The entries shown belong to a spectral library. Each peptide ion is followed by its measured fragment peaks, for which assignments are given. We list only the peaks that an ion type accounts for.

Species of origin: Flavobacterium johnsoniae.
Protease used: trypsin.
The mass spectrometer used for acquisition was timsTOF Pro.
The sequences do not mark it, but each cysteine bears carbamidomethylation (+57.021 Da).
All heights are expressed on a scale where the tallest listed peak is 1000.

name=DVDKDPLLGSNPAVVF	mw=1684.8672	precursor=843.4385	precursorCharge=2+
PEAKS
- 268.1680 | 127 internal PAV
- 532.3150 | 272 y5
- 573.2560 | 176 b5
- 577.7970 | 72 b11^2
- 652.8350 | 68 b13-H2O^2
- 653.3290 | 222 b13-NH3^2
- 783.3920 | 187 b7
- 896.4790 | 704 b8
- 1113.6370 | 96 y11
- 1136.5560 | 391 b11-H2O
- 1322.6550 | 1000 b13
- 1393.7360 | 369 a14
- 1421.7469 | 774 b14
- 1520.8060 | 311 b15
P(correct): 99%

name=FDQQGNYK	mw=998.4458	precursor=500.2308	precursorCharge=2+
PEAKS
- 310.1750 | 88 y2
- 424.2180 | 107 y3
- 481.2420 | 472 y4
- 519.2230 | 104 b4
- 592.2770 | 275 y5-NH3
- 609.2990 | 531 y5
- 720.3390 | 564 y6-NH3
- 737.3600 | 715 y6
- 834.3710 | 45 y7-H2O
- 835.3580 | 261 y7-NH3
- 852.3870 | 1000 y7
- 999.4600 | 114 p
P(correct): 99%

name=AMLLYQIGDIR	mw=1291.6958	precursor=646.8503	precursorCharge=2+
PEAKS
- 227.1780 | 56 internal LL
- 288.2050 | 82 y2
- 316.1660 | 266 b3
- 405.2150 | 56 internal LYQ
- 460.2530 | 96 y4
- 573.3400 | 236 y5
- 592.3170 | 160 b5
- 684.3720 | 156 y6-NH3
- 701.3920 | 658 y6
- 720.3790 | 55 b6
- 833.4640 | 43 b7
- 847.4370 | 42 y7-NH3
- 864.4610 | 1000 y7
- 890.4790 | 49 b8
- 960.5030 | 71 y8-NH3
- 977.5440 | 204 y8
- 1090.6230 | 40 y9
P(correct): 99%

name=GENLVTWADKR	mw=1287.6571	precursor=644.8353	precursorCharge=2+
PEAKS
- 301.1150 | 151 b3
- 303.2120 | 94 y2
- 357.1800 | 18 internal ENL
- 386.2020 | 48 a4
- 414.1960 | 106 b4
- 418.2410 | 23 y3
- 438.2400 | 13 y7^2
- 489.2790 | 123 y4
- 496.2450 | 46 b5-NH3
- 551.8050 | 56 y9^2
- 614.3210 | 22 b6
- 636.3270 | 41 p-NH3^2
- 658.3290 | 29 y5-NH3
- 675.3570 | 188 y5
- 758.3990 | 12 y6-H2O
- 776.4060 | 818 y6
- 875.4720 | 413 y7
- 988.5590 | 99 y8
- 1102.6030 | 27 y9
- 1288.6610 | 1000 p
P(correct): 99%

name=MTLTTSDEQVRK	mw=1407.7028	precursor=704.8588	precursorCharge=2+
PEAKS
- 303.2080 | 13 y2
- 328.1630 | 11 b3-H2O
- 481.7560 | 15 y8^2
- 630.3350 | 12 y11-H2O^2
- 631.8070 | 13 b11^2
- 774.4000 | 50 y6
- 861.4420 | 124 y7
- 945.4620 | 16 y8-NH3
- 962.4760 | 86 y8
- 1046.4980 | 13 y9-NH3
- 1063.5490 | 68 y9
- 1176.6180 | 154 y10
- 1277.6680 | 53 y11
- 1408.7120 | 1000 p
P(correct): 99%